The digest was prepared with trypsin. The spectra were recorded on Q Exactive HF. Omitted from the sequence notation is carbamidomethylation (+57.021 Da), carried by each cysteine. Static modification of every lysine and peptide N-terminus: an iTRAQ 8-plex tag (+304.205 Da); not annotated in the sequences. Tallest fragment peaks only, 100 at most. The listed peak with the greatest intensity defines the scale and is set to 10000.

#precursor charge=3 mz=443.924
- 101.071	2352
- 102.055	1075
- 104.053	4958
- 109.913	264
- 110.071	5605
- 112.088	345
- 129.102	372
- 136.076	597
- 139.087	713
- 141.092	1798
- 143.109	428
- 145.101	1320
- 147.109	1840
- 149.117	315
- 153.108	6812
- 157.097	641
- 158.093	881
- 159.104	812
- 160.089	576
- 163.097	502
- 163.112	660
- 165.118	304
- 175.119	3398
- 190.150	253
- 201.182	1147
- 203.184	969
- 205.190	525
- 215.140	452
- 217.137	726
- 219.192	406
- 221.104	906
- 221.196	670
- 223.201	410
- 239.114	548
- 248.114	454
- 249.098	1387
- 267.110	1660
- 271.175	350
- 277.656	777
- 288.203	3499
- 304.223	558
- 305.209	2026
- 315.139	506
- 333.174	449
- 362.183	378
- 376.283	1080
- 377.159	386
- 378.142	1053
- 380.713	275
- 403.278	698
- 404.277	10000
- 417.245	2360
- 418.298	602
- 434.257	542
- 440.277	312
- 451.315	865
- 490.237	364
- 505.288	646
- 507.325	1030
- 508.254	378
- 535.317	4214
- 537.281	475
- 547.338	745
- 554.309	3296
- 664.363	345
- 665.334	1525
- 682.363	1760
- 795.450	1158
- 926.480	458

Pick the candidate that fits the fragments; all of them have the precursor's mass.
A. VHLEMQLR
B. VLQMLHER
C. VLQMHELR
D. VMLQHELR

D fits best.

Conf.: 99%
Annotated peaks:
ion	m/z
b1+	404.28
imm. H	110.07
imm. M	104.05
b2+	535.32
y2+	288.20
y1+	175.12
y4+	554.31
y3+	417.25
imm. Q	101.07
y5+	682.36
int HE	267.11
y5-NH3+	665.33
int HE-H2O	249.10
y6+	795.45
a1+	376.28
imm. E	102.06
a2+	507.33
y1-NH3+	158.09
y4++	277.66
int HE-CO	239.11
y4-NH3+	537.28
y7+	926.48
y5-NH3++	333.17
int LQHE	508.25
y2-NH3+	271.18
imm. R-NH3	112.09
y5-H2O+	664.36